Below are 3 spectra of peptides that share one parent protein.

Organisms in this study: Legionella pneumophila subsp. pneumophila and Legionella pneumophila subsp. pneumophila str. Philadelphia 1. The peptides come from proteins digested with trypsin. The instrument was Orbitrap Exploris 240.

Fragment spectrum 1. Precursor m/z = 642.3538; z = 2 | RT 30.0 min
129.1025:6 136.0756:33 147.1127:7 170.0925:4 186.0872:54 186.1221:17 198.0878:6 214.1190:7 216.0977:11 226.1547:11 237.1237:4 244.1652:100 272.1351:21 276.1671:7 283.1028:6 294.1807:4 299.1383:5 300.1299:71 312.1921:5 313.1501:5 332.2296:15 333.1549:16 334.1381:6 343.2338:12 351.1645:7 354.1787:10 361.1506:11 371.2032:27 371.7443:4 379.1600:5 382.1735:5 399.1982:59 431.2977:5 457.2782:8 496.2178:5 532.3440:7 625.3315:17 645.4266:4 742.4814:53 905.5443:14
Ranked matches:
1. GGTYYPLTVK(+57.02)K (0.90)
Annotation: 129.1025 = y1-18, 136.0756 = imm. Y, 147.1127 = y1, 198.0878 = b3-18, 216.0977 = b3, 294.1807 = int. PLT-18, 312.1921 = int. PLT, 332.2296 = y2, 351.1645 = a4, 361.1506 = b4-18, 371.7443 = y6^2+, 379.1600 = b4, 431.2977 = y3, 532.3440 = y4, 645.4266 = y5, 742.4814 = y6, 905.5443 = y7

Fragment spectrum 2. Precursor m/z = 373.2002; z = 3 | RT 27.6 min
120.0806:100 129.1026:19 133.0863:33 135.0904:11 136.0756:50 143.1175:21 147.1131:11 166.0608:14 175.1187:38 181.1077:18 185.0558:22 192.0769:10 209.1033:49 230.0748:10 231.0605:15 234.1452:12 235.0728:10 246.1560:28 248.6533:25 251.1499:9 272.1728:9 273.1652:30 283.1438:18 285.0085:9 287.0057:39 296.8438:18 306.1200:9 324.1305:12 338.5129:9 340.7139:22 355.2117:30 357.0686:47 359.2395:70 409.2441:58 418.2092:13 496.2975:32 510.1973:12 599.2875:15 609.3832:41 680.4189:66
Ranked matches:
1. NDAHALHLAR (0.99)
Annotation: 175.1187 = y1, 230.0748 = b2, 246.1560 = y2, 248.6533 = y4^2+, 273.1652 = y7^3+, 296.8438 = y8^3+, 324.1305 = int. DAH, 340.7139 = y6^2+, 359.2395 = y3, 409.2441 = y7^2+, 496.2975 = y4, 609.3832 = y5, 680.4189 = y6

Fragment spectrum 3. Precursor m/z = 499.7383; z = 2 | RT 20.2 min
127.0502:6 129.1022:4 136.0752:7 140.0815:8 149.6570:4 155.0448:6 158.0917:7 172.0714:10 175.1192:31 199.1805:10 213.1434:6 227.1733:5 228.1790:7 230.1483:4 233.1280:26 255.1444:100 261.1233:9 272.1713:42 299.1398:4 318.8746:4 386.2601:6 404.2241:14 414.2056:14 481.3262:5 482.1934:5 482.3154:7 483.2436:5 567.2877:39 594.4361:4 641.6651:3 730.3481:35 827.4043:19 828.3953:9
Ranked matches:
1. GNPYYASAR (0.99)
Annotation: 136.0752 = imm. Y, 155.0448 = b2-17, 158.0917 = y1-17, 172.0714 = b2, 175.1192 = y1, 404.2241 = y4, 414.2056 = y7^2+, 567.2877 = y5, 730.3481 = y6, 827.4043 = y7

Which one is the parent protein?
Propionyl CoA carboxylase beta subunit (lpg1827, Q5ZUH1, Legionella pneumophila).

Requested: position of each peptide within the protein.
GGTYYPLTVKK (114-124), NDAHALHLAR (251-260), GNPYYASAR (489-497).

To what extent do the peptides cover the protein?
They cover 30 of 535 residues (6%).